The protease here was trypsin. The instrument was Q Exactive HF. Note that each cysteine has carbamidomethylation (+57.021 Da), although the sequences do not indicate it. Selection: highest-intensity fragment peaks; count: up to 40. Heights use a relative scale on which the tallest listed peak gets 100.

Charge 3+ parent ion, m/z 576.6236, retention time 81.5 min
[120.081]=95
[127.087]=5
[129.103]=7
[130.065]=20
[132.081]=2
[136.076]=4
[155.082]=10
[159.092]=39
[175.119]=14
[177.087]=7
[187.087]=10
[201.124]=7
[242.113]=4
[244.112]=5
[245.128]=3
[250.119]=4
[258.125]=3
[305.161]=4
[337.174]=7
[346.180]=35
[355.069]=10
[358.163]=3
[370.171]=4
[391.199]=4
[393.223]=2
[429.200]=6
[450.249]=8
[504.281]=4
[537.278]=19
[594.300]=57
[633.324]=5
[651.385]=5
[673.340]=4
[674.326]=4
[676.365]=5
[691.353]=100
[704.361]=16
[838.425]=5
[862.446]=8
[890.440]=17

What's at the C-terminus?
R = arginine.

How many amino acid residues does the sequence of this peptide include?
Peptide length = 15 residues.

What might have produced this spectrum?
KFDLEAWFPGSGAFR (confident)

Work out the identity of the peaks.
y_1 +R: 175.12
y_3 +AF: 393.22
y_4 +G: 450.25
y_5 +S: 537.28
y_6 +G: 594.30
y_7 +P: 691.35
y_7++: 346.18
y_8 +F: 838.43
b_3 +KFD: 391.20
b_4 +L: 504.28
b_5 +E: 633.32
b_6 +A: 704.36
b_7 +W: 890.44
y_2-NH3: 305.16
y_7-H2O: 673.34
y_7-NH3: 674.33
y_7-H2O++: 337.17
a_6: 676.37
a_7: 862.45
internal PG-CO: 127.09
internal PG: 155.08
internal PGS: 242.11
internal FP: 245.13
internal AW: 258.13
internal DLE: 358.16
internal PGSGA: 370.17
internal DLEA: 429.20
imm(F): 120.08
imm(W): 159.09

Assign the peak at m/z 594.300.
At m/z 594.300 the ion is y_6, which denotes the last 6 residues (GSGAFR), charge 1+.

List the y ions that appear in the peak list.
y1, y3, y4, y5, y6, y7 and y8.